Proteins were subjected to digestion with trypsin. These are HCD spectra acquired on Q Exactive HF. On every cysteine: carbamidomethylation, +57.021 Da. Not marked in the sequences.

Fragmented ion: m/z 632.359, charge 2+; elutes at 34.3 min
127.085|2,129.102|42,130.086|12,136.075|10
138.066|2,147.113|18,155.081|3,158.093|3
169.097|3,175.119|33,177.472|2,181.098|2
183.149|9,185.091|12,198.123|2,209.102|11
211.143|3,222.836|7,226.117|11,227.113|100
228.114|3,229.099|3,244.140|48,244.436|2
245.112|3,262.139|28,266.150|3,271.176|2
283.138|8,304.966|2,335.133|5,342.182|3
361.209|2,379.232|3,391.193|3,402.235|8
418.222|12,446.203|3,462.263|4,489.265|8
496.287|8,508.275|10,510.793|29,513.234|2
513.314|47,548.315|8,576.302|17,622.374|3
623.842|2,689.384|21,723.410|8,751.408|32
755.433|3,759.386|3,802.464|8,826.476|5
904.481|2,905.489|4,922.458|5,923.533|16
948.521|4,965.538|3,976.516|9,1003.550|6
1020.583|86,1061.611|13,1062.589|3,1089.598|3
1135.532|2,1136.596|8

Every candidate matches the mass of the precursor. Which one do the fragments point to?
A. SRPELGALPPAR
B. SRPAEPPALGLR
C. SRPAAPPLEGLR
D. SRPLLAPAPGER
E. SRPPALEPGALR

The answer is E. The counts of b and y ions that match are 7 for A, 8 for B, 8 for C, 7 for D and 14 for E.

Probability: 99%
Matched peaks: y1 at 175.119, y5 at 513.314, y7 at 755.433, y8 at 826.476, y9 at 923.533, y9^2 at 462.263, y10 at 1020.583, y10^2 at 510.793, b2 at 244.140, b6 at 622.374, b7 at 751.408, b9 at 905.489, b10 at 976.516, b11 at 1089.598, y1-17 at 158.093, y2-17 at 271.176, y5-17 at 496.287, y10-17 at 1003.550, b2-17 at 227.113, a7 at 723.410, a10 at 948.521, a11 at 1061.611, prec-17^2 at 623.842, int(PG-28) at 127.085, int(PG) at 155.081, int(PA) at 169.097, int(PGA) at 226.117, int(PPA) at 266.150, int(PPAL) at 379.232, int(PPALE) at 508.275
Probable second peptide in the scan: KGNYILSAGVDK, charge 2, m/z 632.84; its peaks: y1 at 147.113, y2 at 262.139, y3 at 361.209, y5 at 489.265, y7 at 689.384, y8 at 802.464, b9 at 904.481, y11 at 1136.596